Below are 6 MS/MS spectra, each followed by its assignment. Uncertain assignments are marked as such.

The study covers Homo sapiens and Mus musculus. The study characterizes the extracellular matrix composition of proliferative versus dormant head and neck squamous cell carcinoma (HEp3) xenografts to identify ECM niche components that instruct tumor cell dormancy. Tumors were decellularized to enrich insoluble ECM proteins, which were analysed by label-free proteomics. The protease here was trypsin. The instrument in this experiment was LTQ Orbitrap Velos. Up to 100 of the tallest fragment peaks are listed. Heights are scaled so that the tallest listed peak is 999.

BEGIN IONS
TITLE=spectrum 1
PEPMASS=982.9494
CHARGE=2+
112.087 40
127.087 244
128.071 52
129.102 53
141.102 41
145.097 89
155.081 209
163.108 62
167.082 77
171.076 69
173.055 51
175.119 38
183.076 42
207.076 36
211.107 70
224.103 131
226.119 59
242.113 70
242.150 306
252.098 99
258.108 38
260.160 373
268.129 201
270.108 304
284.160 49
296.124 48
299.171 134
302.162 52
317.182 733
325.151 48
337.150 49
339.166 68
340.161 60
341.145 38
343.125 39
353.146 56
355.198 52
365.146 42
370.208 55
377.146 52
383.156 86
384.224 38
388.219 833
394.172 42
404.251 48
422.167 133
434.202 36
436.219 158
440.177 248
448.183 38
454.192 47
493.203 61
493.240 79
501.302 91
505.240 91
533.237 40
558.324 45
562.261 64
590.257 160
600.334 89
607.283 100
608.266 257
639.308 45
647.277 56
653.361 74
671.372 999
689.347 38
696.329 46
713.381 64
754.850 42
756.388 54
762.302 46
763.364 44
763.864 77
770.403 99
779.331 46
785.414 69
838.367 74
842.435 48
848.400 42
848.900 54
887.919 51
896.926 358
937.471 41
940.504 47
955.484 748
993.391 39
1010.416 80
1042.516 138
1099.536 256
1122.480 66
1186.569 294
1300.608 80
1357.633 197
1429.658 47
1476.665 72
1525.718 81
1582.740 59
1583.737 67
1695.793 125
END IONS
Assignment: DGPP[+15.9949]GPAGNSGSP[+15.9949]GNP[+15.9949]GIAGP[+15.9949]K
Assignment confidence: 0.75
Marked peaks: int. GP-CO = 127.09, y1-H2O = 129.10, int. GP = 155.08, int. P[+15.9949]G = 171.08, b2 = 173.06, int. PP[+15.9949] = 211.11, int. GPA = 226.12, a3 = 242.11, y2-H2O = 242.15, b3-H2O = 252.10, int. GSP[+15.9949] = 258.11, y2 = 260.16, int. GPP[+15.9949] = 268.13, b3 = 270.11, int. P[+15.9949]GI = 284.16, y3-H2O = 299.17, y3 = 317.18, int. GPP[+15.9949]G = 325.15, int. P[+15.9949]GPA = 339.17, int. PAGN = 340.16, int. P[+15.9949]GIA = 355.20, b4-H2O = 365.15, y4-H2O = 370.21, b4 = 383.16, y4 = 388.22, b5-H2O = 422.17, int. PP[+15.9949]GPA = 436.22, b5 = 440.18, int. PP[+15.9949]GPAG = 493.24, y5 = 501.30, y6 = 558.32, b7-H2O = 590.26, b7 = 608.27, b8-H2O = 647.28, y7 = 671.37, y17-NH3²⁺ = 754.85, b9-NH3 = 762.30, y17²⁺ = 763.36, y17²⁺ M+1 = 763.86, b9 = 779.33, y8 = 785.41, y9 = 842.44, y19²⁺ = 848.40, y19²⁺ M+1 = 848.90, y20-H2O²⁺ = 887.92, y20²⁺ = 896.93, y10 = 955.48, b12-NH3 = 993.39, b12 = 1010.42, y11 = 1042.52, y12 = 1099.54, y13 = 1186.57, y14 = 1300.61, y15 = 1357.63, y17 = 1525.72, y18 = 1582.74, y18 M+1 = 1583.74, y19 = 1695.79

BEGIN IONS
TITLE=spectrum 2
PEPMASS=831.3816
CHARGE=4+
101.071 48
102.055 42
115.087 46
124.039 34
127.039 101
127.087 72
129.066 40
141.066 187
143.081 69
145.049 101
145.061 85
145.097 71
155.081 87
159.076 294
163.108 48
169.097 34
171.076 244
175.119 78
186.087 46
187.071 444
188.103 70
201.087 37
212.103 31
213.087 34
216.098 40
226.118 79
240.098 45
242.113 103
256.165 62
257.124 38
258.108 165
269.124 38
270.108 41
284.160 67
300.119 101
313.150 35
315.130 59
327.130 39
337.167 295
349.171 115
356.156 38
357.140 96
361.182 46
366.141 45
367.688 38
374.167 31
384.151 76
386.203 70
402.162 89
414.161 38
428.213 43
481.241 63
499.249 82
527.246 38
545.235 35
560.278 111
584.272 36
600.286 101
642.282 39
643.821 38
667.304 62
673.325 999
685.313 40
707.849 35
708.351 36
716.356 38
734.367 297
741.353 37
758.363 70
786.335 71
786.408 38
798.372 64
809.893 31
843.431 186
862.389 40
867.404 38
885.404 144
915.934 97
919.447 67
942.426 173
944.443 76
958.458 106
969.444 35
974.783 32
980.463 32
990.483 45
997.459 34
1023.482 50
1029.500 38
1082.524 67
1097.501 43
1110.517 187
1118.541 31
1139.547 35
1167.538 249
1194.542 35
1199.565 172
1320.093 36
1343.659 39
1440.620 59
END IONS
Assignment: GEAGSP[+15.9949]GIP[+15.9949]GPKGEDGKDGSP[+15.9949]GEP[+15.9949]GANGLP[+15.9949]GAAGER
Assignment confidence: 0.20
Alternatives: GEAGSP[+15.9949]GIP[+15.9949]GP[+15.9949]KGEDGKDGSPGEP[+15.9949]GANGLP[+15.9949]GAAGER (confidence 0.10); GEAGSP[+15.9949]GIP[+15.9949]GP[+15.9949]KGEDGKDGSP[+15.9949]GEPGANGLP[+15.9949]GAAGER (confidence 0.10)
Same sequence; the site is what is uncertain.
Marked peaks for the leading candidate: immonium E = 102.06, a2 = 159.08, y1 = 175.12, b2 = 187.07, int. AGS = 216.10, b3-H2O = 240.10, int. P[+15.9949]GA = 242.11, int. GAAG = 257.12, b3 = 258.11, int. P[+15.9949]GI = 284.16, int. P[+15.9949]GE = 300.12, int. P[+15.9949]GAA = 313.15, b4 = 315.13, y7²⁺ = 337.17, int. P[+15.9949]GAN = 356.16, int. GEP[+15.9949]G = 357.14, y3 = 361.18, a5 = 374.17, b5-H2O = 384.15, b5 = 402.16, int. PKGED = 527.25, y6 = 560.28, b8-H2O = 667.30, y7 = 673.33, b8 = 685.31, y8 = 786.41, y9 = 843.43

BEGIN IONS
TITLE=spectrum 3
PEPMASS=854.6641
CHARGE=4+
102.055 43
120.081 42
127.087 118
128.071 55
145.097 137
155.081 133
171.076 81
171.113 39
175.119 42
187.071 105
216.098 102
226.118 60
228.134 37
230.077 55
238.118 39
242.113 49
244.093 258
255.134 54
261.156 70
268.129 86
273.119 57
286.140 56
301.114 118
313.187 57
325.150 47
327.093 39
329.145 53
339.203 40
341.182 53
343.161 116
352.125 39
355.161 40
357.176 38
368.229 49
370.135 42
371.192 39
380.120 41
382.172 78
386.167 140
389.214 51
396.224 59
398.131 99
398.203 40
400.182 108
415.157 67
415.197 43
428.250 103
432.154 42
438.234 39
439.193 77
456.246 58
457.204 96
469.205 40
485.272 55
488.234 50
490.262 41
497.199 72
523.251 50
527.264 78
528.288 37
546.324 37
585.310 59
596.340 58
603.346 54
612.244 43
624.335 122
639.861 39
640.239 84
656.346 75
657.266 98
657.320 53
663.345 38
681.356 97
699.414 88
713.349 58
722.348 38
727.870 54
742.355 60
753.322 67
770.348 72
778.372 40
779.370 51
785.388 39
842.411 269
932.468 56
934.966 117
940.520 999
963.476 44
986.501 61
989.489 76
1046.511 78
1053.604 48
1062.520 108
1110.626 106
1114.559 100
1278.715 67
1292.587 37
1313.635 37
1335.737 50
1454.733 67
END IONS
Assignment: no reliable match

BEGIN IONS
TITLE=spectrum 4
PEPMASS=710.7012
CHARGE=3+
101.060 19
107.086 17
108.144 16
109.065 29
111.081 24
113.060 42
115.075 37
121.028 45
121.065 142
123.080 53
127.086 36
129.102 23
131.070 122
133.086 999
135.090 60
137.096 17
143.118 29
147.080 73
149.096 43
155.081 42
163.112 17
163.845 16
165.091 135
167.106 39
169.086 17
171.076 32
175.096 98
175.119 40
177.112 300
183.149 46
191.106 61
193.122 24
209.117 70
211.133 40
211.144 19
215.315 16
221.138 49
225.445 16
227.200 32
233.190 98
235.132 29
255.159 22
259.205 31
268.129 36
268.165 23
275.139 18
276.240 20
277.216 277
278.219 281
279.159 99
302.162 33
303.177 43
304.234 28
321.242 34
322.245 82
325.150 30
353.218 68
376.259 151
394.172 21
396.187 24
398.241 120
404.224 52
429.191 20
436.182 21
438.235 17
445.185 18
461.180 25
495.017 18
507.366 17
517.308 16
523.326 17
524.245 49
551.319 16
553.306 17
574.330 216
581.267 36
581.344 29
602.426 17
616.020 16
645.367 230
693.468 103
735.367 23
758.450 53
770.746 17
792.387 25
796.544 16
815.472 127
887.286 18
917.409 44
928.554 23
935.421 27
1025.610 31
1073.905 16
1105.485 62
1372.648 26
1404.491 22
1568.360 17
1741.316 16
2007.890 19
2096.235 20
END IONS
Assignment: GPP[+15.9949]GAQGPP[+15.9949]GSP[+15.9949]GPLGIAGLTGAR
Assignment confidence: 0.65
Marked peaks: a2 = 127.09, b2 = 155.08, y1 = 175.12, b3 = 268.13, int. GPL = 268.17, y6-NH3²⁺ = 279.16, y3 = 303.18, b4 = 325.15, b5 = 396.19, y4 = 404.22, int. P[+15.9949]GPLG = 438.24, y5 = 517.31, b6 = 524.25, int. P[+15.9949]GPLGI = 551.32, y6 = 574.33, b7 = 581.27, y7 = 645.37, y8 = 758.45, y9 = 815.47, b11-H2O = 917.41, y10 = 928.55, b11 = 935.42, y11 = 1025.61, b13 = 1105.49, b16 = 1372.65

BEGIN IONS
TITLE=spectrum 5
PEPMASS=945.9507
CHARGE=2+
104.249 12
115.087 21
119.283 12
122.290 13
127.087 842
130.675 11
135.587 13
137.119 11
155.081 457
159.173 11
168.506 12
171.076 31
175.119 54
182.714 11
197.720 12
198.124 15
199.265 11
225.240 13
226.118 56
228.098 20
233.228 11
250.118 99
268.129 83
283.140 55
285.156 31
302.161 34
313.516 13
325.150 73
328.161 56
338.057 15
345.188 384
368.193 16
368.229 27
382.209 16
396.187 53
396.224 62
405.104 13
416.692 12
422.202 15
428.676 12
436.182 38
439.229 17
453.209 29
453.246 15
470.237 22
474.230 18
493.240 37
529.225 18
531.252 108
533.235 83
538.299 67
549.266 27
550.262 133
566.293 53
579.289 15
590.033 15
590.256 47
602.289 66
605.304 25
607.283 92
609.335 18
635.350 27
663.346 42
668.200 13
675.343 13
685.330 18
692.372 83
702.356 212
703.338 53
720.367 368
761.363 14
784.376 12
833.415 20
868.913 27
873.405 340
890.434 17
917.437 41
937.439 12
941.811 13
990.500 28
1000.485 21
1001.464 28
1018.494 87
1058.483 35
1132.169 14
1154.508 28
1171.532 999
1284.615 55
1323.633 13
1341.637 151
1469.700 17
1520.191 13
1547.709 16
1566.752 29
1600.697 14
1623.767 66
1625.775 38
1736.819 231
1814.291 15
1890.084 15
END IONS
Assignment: GPP[+15.9949]GPQGLP[+15.9949]GQP[+15.9949]GTAGEP[+15.9949]GR
Assignment confidence: 0.75
Marked peaks: a2 = 127.09, b2 = 155.08, int. P[+15.9949]G = 171.08, y1 = 175.12, int. PQ-CO = 198.12, int. PQ = 226.12, b3-H2O = 250.12, b3 = 268.13, int. GPQ = 283.14, b4 = 325.15, y3-NH3 = 328.16, y3 = 345.19, int. P[+15.9949]GPQ = 396.19, int. PQGL = 396.22, b5 = 422.20, int. P[+15.9949]GPQG = 453.21, y4 = 474.23, int. PP[+15.9949]GPQ = 493.24, int. P[+15.9949]GTAGE = 529.23, y5 = 531.25, b6-NH3 = 533.24, b6 = 550.26, int. P[+15.9949]GPQGL = 566.29, a7 = 579.29, b7-NH3 = 590.26, y6 = 602.29, b7 = 607.28, y7-H2O = 685.33, a8 = 692.37, b8-H2O = 702.36, y7 = 703.34, b8 = 720.37, b9 = 833.42, y18²⁺ = 868.91, y9 = 873.41, b10 = 890.43, y19²⁺ = 917.44, prec-NH3²⁺ = 937.44, a11 = 990.50, b11-H2O = 1000.49, y10 = 1001.46, b11 = 1018.49, y11 = 1058.48, y12-NH3 = 1154.51, y12 = 1171.53, y13 = 1284.62, y14-H2O = 1323.63, y14 = 1341.64, y15 = 1469.70, y16 = 1566.75, y17 = 1623.77, y18 = 1736.82

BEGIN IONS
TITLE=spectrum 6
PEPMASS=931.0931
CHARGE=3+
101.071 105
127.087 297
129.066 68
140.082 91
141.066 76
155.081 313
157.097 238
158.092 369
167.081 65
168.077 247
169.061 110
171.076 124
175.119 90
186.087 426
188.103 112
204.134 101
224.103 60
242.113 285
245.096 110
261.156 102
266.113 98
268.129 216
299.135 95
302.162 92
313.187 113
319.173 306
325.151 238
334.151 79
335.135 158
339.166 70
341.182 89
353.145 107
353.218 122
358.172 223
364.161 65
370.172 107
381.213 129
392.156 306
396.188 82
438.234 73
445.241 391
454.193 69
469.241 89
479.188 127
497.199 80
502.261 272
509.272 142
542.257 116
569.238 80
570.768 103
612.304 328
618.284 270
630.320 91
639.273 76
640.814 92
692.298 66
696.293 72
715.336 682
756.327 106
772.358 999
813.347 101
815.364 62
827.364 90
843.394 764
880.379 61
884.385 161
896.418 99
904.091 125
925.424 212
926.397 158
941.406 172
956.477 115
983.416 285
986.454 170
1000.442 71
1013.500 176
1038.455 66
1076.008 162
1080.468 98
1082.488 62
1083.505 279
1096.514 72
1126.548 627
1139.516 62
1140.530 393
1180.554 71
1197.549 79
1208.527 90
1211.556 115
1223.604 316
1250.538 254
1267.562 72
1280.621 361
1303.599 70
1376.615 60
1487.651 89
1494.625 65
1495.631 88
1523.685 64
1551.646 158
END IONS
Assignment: QGPSGSSGERGPP[+15.9949]GP[+15.9949]MGPP[+15.9949]GLAGPP[+15.9949]GESGR
Assignment confidence: 0.50
Alternatives: QGPSGSSGERGPP[+15.9949]GPM[+15.9949]GPP[+15.9949]GLAGPP[+15.9949]GESGR (confidence 0.20)
Same sequence; the site is what is uncertain.
Marked peaks for the leading candidate: a1 = 101.07, int. GP-CO = 127.09, int. AG = 129.07, int. GP = 155.08, a2 = 158.09, b2-H2O = 168.08, b2-NH3 = 169.06, int. P[+15.9949]G = 171.08, y1 = 175.12, b2 = 186.09, int. GPS-H2O = 224.10, int. GPS = 242.11, int. P[+15.9949]M = 245.10, b3-NH3 = 266.11, int. GPP[+15.9949] = 268.13, int. GPSG = 299.14, y3 = 319.17, int. GPP[+15.9949]G = 325.15, int. AGPP[+15.9949] = 339.17, b4-NH3 = 353.15, y7²⁺ = 358.17, b4 = 370.17, int. PP[+15.9949]GL = 381.21, b6-NH3 = 497.20, int. PP[+15.9949]GLAG = 509.27, int. PP[+15.9949]GP[+15.9949]MG = 569.24, y13²⁺ = 612.30, y6 = 618.28, y14²⁺ = 640.81, y7 = 715.34, b16²⁺ = 756.33, y8 = 772.36, y9 = 843.39, y19²⁺ = 896.42, prec-NH3³⁺ = 925.42, b10-NH3 = 926.40, y10 = 956.48, b11-NH3 = 983.42, b11 = 1000.44, y11 = 1013.50, b12-NH3 = 1080.47, y12 = 1126.55, y26²⁺ = 1211.56, y13 = 1223.60, b14-NH3 = 1250.54, b14 = 1267.56, y14 = 1280.62, y28²⁺ = 1303.60, b16-NH3 = 1494.63, b16-NH3 M+1 = 1495.63, b17-NH3 = 1551.65